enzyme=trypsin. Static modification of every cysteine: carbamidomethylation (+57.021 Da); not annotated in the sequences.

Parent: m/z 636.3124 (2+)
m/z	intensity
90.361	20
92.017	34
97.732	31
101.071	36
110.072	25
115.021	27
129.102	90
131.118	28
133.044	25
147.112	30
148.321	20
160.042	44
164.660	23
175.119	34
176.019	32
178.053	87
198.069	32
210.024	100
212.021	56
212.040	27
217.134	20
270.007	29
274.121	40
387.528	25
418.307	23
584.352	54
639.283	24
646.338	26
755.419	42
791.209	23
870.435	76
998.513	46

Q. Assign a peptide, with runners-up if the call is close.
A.
1. ICQDGNPQLAR 99%

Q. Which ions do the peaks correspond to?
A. 870.435 = y8; 584.352 = y5; 998.513 = y9; 755.419 = y7; 274.121 = b2; 101.071 = Imm-Q; 175.119 = y1; 133.044 = Imm-C(cam)

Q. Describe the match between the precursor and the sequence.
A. By calculation the m/z is 636.3117, which means an error of +1.1 ppm.

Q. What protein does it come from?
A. Pentatricopeptide repeat-containing protein At3g22150, chloroplastic (PCMP-E95, Q9LIE7), residues 49 to 59 (shared; other genes: 2).